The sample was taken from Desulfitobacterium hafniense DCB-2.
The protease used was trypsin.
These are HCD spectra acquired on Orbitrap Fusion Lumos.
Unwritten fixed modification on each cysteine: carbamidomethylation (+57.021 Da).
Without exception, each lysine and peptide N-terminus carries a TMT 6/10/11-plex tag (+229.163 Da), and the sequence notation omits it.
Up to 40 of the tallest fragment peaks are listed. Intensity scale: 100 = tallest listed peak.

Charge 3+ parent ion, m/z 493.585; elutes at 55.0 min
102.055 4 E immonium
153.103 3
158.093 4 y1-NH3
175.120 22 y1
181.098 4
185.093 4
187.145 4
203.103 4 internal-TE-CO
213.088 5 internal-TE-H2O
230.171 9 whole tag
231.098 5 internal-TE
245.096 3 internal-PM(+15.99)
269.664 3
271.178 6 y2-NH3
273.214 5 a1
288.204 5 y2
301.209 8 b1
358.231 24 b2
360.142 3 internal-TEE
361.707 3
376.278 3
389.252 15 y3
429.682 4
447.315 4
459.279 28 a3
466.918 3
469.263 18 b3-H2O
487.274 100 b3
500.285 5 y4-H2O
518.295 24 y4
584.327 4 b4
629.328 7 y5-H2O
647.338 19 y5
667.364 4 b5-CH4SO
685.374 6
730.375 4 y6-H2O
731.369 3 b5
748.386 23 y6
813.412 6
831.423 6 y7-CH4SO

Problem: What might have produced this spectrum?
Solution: AGEPM(+15.99)TEETIR
Match confidence: confident

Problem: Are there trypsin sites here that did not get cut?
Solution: No missed sites.

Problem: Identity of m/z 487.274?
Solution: m/z 487.274 is assigned as b3, that is, the first 3 residues (AGE), charge 1+.